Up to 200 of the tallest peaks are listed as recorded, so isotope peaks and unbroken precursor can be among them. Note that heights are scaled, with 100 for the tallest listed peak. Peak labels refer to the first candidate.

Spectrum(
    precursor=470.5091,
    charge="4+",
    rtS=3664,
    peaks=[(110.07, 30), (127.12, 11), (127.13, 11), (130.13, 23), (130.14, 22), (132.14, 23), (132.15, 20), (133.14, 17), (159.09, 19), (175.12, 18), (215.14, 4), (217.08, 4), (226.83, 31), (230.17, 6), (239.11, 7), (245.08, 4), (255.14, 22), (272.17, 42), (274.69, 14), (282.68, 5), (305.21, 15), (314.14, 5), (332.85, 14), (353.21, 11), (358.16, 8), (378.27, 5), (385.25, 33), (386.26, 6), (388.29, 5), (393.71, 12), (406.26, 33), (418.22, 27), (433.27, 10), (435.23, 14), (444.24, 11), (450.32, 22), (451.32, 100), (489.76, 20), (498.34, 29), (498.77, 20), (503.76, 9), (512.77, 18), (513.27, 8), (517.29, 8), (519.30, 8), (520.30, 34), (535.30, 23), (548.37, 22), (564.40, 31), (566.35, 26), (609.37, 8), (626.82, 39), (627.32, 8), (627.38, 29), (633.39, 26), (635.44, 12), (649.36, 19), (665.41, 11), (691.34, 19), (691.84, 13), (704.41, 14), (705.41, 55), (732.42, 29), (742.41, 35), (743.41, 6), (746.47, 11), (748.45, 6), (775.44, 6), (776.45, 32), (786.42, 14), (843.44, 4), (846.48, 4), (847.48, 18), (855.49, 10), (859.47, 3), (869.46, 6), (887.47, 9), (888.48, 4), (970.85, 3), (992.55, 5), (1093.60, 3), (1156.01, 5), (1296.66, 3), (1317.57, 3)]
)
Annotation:
175.12  y1 +R
272.17  y2 +P
385.25  y3 +I
498.34  y4 +I
627.38  y5 +E
742.41  y6 +D
855.49  y7 +I
992.55  y8 +H
1093.60  y9 +T
406.26  b1 +[+304.2071]-T
649.36  b3 +WG
786.42  b4 +H
393.71  b4^2
887.47  b5 +T
444.24  b5^2
512.77  b6^2 +H
626.82  b8^2 +ID
418.22  b8^3
691.34  b9^2 +E
255.14  y2-NH3
609.37  y5-H2O
869.46  b5-H2O
435.23  b5-H2O^2
503.76  b6-H2O^2
378.27  a1
859.47  a5
217.08  int. DE-CO
239.11  int. HT
245.08  int. DE
358.16  int. IDE
110.07  H immonium
159.09  W immonium
305.21  cleaved tag
127.12  tag reporter
127.13  tag reporter
130.13  tag reporter
130.14  tag reporter
132.14  tag reporter
132.15  tag reporter
133.14  tag reporter
386.26  y3 isotope
513.27  b6^2 isotope
627.32  b8^2 isotope
691.84  b9^2 isotope
743.41  y6 isotope
Interpretation: [+304.2071]-TWGHTHIDEIIPR
Estimated probability: 0.99
PTMs: a TMTpro tag on the N-terminus | Formula: C79[13C]7H132N22[15N]2O23 | Matched intensity: 52% | Cleavages seen: 11 of 12 | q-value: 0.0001 | Protein: Metallo-beta-lactamase superfamily protein (Bd2387, Q6MKK1) | Protein positions: 223-235 | Taxon: Bdellovibrio bacteriovorus | Measured neutral mass: 1878.007 Da
Likely also present: [+304.2071]-ETLGAALK[+304.2071]/3 at m/z 470.97, with y1 451.32, b2 535.30, y2 564.40, y3 635.44, b4 705.41, b5 776.45, b6 847.48

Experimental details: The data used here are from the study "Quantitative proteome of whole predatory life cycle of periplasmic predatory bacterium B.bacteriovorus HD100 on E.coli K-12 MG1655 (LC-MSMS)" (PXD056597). Derived from Bdellovibrio bacteriovorus HD100. The sample: strain: HD100 and K-12 MG1655; material: cell pellet; genotype: wild type; medium: Ca/HEPES buffer. Cleaved with trypsin. MS instrument: Orbitrap Fusion Lumos.